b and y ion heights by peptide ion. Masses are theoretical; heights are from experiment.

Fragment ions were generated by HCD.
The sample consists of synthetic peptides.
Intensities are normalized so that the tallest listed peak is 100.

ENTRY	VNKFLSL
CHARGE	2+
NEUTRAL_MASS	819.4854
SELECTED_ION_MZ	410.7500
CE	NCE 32
mz        I(rel)    Annotation
=============================
132.10    93        y1
214.12    22        b2
219.13    100       y2
342.21    15        b3
479.29    6         y4
489.28    36        b4
602.37    15        b5
607.38    45        y5
689.40    9         b6
721.42    61        y6

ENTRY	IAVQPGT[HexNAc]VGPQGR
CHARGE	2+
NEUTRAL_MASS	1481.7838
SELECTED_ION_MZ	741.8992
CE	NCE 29
mz        I(rel)    Annotation
=============================
175.12    1         y1
185.13    53        b2
232.14    4         y2
284.20    37        b3
412.26    38        b4
457.25    7         y4
509.31    1         b5
514.27    37        y5
536.28    6         y9²⁺
613.34    11        y6
917.47    2         y7
974.49    4         y8
1071.54   100       y9
1199.60   7         y10
1298.67   2         y11

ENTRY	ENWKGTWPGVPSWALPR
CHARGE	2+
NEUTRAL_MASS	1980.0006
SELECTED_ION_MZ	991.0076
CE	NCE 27
mz        I(rel)    Annotation
=============================
175.12    8         y1
244.09    15        b2
272.17    8         y2
430.17    8         b3
615.29    4         b5
716.34    8         b6
776.43    19        y14²⁺
826.46    42        y7
869.46    8         y15²⁺
902.42    15        b7
1079.60   100       y10
1155.56   12        b10
1265.68   27        y11
1366.73   12        y12
1423.75   35        y13

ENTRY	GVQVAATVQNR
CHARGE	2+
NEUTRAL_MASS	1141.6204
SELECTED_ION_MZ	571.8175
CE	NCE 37
mz        I(rel)    Annotation
=============================
157.10    20        b2
175.12    9         y1
285.16    49        b3
289.16    5         y2
384.22    6         b4
417.22    12        y3
455.26    2         b5
516.29    14        y4
617.34    32        y5
688.37    54        y6
759.41    100       y7
858.48    45        y8
986.54    7         y9

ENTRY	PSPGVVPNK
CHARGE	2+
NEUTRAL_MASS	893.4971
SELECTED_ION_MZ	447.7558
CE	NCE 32
mz        I(rel)    Annotation
=============================
147.11    10        y1
185.09    41        b2
261.16    4         y2
339.17    2         b4
355.71    100       y7²⁺
358.21    63        y3
399.23    6         y8²⁺
438.23    4         b5
457.28    12        y4
537.30    4         b6
556.35    4         y5
613.37    20        y6
710.42    53        y7
797.45    13        y8

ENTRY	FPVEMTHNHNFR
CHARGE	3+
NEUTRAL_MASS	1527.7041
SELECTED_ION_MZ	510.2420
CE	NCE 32
mz        I(rel)    Annotation
=============================
175.12    12        y1
245.13    21        b2
322.19    11        y2
412.70    31        y6²⁺
436.23    14        y3
463.22    11        y7²⁺
528.74    34        y8²⁺
573.29    37        y4
593.26    100       y9²⁺
642.80    96        y10²⁺
687.33    43        y5
691.33    49        y11²⁺
824.39    22        y6
925.44    11        y7
1056.48   16        y8
1185.52   13        y9

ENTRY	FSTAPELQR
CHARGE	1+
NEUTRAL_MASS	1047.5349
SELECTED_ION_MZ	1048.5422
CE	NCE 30
mz        I(rel)    Annotation
=============================
175.12    100       y1
303.18    18        y2
407.19    14        b4
416.26    79        y3
642.36    36        y5
713.39    19        y6
746.37    12        b7

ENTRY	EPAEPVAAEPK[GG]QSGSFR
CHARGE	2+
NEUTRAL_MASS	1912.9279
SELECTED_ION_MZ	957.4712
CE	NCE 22
mz        I(rel)    Annotation
=============================
175.12    3         y1
298.14    5         b3
427.18    25        b4
466.24    3         y4
553.27    8         y5
623.30    9         b6
646.32    4         y11²⁺
681.33    7         y6
694.34    11        b7
744.38    100       y13²⁺
765.38    11        b8
808.90    9         y14²⁺
844.42    15        y15²⁺
892.95    14        y16²⁺
894.42    23        b9
1020.52   86        y8
1149.56   30        y9
1220.60   39        y10
1291.64   43        y11
1487.76   53        y13

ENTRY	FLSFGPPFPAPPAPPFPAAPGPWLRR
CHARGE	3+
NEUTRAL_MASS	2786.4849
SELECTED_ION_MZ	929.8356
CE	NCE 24
mz        I(rel)    Annotation
=============================
175.12    7         y1
261.16    37        b2
348.19    29        b3
441.26    29        y7²⁺
476.78    5         y8²⁺
495.26    3         b4
552.28    16        b5
560.82    27        y10²⁺
649.33    4         b6
682.88    3         y12²⁺
731.41    29        y13²⁺
815.45    8         y15²⁺
863.98    51        y16²⁺
893.46    21        b8
899.50    5         y17²⁺
948.03    100       y18²⁺
1021.56   5         y19²⁺
1061.55   12        b10
1070.09   27        y20²⁺
1118.61   52        y21²⁺
1147.12   41        y22²⁺
1158.60   1         b11
1220.66   12        y23²⁺
1264.17   23        y24²⁺
1326.69   7         b13
1667.86   1         b16